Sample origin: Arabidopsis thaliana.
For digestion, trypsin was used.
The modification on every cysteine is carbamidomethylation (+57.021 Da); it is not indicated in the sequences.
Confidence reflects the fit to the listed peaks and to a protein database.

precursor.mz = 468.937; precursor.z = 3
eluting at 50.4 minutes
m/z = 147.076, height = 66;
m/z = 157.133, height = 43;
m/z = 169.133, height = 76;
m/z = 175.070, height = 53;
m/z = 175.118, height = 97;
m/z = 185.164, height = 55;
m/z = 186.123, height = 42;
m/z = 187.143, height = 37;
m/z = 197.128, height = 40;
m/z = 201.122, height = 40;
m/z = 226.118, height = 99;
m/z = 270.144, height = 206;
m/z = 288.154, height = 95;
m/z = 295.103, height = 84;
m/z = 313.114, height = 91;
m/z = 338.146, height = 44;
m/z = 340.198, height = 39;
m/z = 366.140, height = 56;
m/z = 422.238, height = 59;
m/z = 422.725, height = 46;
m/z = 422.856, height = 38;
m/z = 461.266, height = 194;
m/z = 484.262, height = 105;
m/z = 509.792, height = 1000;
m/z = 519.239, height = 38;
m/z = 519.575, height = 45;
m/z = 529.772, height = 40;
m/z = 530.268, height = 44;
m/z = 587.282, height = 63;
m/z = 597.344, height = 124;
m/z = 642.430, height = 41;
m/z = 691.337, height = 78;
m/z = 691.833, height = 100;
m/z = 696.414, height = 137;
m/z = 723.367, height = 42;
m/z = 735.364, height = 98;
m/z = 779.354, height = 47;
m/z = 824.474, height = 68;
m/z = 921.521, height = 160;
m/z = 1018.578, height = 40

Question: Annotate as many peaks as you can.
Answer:
175.118 y1
484.262 y4
597.344 y5
696.414 y6
824.474 y7
921.521 y8
461.266 y8++
1018.578 y9
509.792 y9++
175.070 b2
288.154 b3
340.198 y6-NH3++
270.144 b3-H2O
147.076 a2
169.133 int. VP-CO
197.128 int. VP
201.122 int. SL
226.118 int. PQ
422.238 int. VPPQ

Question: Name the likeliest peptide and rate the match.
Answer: SSLVPPQVLATHR
Confidence in the match: 0.99
Next best: n/a

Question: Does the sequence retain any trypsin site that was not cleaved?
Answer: The peptide contains none.

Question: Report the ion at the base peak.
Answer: The peak at m/z 509.792 is assigned to y9++, which represents the last 9 residues (PPQVLATHR), charge 2+.